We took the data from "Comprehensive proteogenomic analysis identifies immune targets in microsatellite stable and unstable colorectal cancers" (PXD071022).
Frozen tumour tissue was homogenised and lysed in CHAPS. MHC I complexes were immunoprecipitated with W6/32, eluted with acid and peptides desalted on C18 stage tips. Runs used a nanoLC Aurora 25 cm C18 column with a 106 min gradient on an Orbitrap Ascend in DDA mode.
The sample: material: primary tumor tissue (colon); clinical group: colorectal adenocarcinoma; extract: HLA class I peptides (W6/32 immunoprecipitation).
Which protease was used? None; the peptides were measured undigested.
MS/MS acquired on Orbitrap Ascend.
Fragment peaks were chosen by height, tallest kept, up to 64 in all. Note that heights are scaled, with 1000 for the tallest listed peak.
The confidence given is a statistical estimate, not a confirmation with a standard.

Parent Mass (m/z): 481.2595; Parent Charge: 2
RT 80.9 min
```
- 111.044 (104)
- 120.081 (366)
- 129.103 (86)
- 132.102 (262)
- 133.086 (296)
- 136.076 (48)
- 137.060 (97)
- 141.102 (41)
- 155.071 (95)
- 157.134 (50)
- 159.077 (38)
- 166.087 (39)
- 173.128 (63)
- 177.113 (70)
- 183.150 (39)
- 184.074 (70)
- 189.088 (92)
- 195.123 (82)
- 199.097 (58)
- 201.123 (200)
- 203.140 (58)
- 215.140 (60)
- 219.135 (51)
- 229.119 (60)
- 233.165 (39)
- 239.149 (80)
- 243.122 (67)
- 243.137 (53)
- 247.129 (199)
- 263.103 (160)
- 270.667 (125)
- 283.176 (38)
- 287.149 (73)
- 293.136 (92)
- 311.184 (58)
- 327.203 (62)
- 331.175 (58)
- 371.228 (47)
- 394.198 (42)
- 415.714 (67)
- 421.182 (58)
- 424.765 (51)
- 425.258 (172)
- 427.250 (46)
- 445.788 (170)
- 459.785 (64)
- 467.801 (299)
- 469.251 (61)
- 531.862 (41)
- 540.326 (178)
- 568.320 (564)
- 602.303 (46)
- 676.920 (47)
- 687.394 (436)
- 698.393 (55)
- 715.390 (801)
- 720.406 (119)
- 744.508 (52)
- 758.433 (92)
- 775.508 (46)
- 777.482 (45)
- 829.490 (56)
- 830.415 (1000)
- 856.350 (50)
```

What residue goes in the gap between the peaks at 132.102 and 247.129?
The distance between the peaks is 115.027, which fits the residue mass of aspartate (D), 115.027.

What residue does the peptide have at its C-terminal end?
Leucine or isoleucine, i.e. L/I.

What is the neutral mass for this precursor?
Multiplying (m/z − 1.00728) by 2 gives a neutral mass of 960.504 Da.

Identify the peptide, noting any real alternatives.
GPRASVFDL, 99%

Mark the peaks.
y1 +L (132.102) | y2 +D (247.129) | y3 +F (394.198) | b3 +GPR (311.184) | b5 +AS (469.251) | b6 +V (568.320) | b7 +F (715.390) | b8 +D (830.415) | b8^2 (415.714) | y2-18 (229.119) | a6 (540.326) | a7 (687.394) | internal AS (159.077) | internal FD (263.103) | immonium F (120.081)